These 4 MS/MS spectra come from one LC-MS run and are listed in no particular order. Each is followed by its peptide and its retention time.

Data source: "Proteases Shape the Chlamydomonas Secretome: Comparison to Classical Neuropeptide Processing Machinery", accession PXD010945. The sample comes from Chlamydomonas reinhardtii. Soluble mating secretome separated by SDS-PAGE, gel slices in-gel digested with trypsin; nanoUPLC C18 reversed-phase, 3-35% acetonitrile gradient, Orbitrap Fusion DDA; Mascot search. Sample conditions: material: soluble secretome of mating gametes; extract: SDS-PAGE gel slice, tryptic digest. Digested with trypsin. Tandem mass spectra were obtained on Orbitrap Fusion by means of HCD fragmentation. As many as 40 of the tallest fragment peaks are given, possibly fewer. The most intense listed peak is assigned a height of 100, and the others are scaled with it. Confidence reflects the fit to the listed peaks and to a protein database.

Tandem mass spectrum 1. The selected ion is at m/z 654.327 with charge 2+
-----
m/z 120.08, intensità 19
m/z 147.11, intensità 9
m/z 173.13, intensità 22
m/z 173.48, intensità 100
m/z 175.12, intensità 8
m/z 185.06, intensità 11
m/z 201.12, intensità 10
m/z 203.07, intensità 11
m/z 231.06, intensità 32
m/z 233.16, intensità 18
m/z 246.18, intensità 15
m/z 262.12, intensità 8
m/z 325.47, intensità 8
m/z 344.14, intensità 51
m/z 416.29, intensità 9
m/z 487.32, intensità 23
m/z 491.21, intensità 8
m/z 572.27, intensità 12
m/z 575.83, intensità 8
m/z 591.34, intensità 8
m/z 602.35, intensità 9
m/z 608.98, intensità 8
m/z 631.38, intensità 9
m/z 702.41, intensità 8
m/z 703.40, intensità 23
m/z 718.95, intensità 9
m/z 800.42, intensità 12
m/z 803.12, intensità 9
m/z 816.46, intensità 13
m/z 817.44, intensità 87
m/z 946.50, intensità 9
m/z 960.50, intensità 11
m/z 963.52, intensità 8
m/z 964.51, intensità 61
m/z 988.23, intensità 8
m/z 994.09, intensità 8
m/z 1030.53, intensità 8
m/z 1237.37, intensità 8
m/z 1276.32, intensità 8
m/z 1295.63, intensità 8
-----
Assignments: y1 +K (147.11); y2 +V (246.18); y4 +GI (416.29); y5 +A (487.32); y6 +N[Deamidated] (602.35); y7 +T (703.40); y8 +N (817.44); y9 +F (964.51); b2 +DD (231.06); b3 +L (344.14); b4 +F (491.21); y8-NH3 (800.42); y9-H2O (946.50); a2 (203.07); internal FN (262.12); immonium F (120.08)
Candidate: DDLFNTN[Deamidated]AGIVK
Probability: 98%
Elution time: 82.9 minutes

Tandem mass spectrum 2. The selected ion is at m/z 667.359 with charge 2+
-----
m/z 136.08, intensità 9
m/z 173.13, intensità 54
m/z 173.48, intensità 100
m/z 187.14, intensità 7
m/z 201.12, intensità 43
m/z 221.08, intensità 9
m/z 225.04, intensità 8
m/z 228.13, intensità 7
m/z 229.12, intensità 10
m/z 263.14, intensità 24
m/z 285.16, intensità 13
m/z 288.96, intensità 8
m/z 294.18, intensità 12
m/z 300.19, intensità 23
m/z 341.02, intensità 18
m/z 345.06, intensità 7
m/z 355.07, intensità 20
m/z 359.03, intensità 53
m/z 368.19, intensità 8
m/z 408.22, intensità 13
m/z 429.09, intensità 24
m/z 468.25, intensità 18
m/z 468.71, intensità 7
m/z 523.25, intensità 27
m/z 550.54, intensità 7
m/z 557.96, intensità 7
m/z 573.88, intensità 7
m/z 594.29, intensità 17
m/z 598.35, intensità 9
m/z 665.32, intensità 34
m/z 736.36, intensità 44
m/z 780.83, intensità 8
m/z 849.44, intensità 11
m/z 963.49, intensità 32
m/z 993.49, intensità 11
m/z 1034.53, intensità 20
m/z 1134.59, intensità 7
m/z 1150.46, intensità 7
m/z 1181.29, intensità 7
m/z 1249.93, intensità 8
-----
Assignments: y2 +FK (294.18); y3 +N (408.22); y4 +N[Deamidated] (523.25); y5 +A (594.29); y6 +A (665.32); y7 +A (736.36); y8 +L (849.44); y9 +N (963.49); y10 +A (1034.53); b2 +SL (201.12); b3 +V (300.19); b6 +ANL (598.35); b5-NH3 (468.25); a2 (173.13); internal NL (228.13); internal VAN (285.16)
Candidate: SLVANLAAAN[Deamidated]NFK
Probability: 95%
Elution time: 80.7 minutes

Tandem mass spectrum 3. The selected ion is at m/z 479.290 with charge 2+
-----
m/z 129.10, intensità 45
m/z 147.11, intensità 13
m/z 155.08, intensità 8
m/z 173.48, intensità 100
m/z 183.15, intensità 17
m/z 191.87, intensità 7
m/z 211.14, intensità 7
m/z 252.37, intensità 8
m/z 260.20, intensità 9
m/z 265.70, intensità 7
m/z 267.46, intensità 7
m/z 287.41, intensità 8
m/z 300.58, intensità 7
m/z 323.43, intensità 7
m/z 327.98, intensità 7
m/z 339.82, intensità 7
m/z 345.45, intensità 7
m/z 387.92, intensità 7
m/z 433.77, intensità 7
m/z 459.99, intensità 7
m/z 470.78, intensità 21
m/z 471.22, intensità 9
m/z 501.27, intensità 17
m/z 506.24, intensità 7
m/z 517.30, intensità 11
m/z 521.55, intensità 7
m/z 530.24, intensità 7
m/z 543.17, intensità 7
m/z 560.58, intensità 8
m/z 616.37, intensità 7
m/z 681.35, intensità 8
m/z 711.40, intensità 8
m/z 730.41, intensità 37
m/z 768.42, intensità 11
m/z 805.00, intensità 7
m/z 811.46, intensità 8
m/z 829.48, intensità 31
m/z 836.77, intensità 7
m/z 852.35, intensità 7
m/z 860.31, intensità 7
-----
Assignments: y1 +K (147.11); y2 +L (260.20); y4 +EQ (517.30); y5 +V (616.37); y6 +N (730.41); y7 +V (829.48); b7 (811.46); y1-H2O (129.10); b2-NH3 (211.14); b6-NH3 (681.35); prec-NH3++ (470.78); internal NVEQ (471.22)
Candidate: KVNVEQLK
Probability: 99%
Elution time: 30.8 minutes

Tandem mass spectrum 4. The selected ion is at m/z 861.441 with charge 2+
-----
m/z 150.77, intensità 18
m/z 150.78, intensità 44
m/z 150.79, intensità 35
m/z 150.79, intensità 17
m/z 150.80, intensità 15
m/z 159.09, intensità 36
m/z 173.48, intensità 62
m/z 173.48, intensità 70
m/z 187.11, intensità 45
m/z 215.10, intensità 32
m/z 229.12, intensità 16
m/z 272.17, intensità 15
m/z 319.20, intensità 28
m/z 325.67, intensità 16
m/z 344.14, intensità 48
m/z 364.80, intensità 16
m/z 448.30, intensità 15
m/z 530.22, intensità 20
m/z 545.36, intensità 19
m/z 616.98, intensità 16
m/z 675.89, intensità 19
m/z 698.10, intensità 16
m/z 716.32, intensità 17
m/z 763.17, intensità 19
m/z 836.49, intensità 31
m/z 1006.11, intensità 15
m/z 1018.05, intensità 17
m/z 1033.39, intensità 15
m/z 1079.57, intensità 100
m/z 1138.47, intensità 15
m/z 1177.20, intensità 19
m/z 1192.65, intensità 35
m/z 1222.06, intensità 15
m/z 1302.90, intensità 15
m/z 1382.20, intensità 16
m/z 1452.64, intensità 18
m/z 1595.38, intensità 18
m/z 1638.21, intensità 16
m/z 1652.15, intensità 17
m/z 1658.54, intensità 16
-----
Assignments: y3 +TAK (319.20); y5 +LL (545.36); y7 +YQ (836.49); y9 +NE (1079.57); y10 +L (1192.65); b2 +DV (215.10); b3 +E (344.14); b4 +W (530.22); a2 (187.11); immonium W (159.09)
Candidate: DVEWLNEYQLLTAK
Probability: 99%
Elution time: 111.3 minutes